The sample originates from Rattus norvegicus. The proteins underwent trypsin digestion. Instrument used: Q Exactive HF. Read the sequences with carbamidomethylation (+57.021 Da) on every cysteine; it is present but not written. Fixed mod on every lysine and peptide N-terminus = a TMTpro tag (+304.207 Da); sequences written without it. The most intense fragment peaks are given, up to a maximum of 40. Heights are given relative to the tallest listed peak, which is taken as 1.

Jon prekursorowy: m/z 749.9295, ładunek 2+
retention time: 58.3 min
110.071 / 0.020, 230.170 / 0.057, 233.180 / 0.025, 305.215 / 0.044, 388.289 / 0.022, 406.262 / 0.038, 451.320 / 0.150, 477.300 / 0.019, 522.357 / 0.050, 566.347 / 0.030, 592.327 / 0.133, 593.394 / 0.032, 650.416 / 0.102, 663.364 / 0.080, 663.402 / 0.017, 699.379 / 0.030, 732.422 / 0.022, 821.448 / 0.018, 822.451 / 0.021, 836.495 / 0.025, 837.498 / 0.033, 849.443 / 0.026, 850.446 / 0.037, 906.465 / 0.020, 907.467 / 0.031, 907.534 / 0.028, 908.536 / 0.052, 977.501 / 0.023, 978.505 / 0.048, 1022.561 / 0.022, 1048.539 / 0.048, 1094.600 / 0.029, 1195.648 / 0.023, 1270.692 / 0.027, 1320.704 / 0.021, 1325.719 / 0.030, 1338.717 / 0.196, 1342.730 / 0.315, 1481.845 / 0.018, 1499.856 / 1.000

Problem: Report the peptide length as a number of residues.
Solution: 9 residues in total.

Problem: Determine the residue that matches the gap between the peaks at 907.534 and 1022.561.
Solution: The gap comes to 115.027. The residue that fits is aspartate (D), residue mass 115.027.

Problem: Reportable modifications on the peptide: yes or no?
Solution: None.

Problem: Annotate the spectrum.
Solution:
y1: 451.320
y2: 522.357
y3: 593.394
y4: 650.416
y5: 836.495
y6: 907.534
y7: 1022.561
b1: 406.262
b2: 477.300
b3: 592.327
b4: 663.364
b5: 849.443
b6: 906.465
b7: 977.501
b8: 1048.539
a5: 821.448
whole tag: 305.215

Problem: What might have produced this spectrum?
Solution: TADAWGAAK
Posterior probability: 99%

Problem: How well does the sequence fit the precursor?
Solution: m/z (calc) = 749.9291; error = +0.5 ppm.

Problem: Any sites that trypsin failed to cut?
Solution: Zero missed sites.

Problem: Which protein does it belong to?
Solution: Epsin-2 (Epn2, Q9Z1Z3), residues 373 to 381.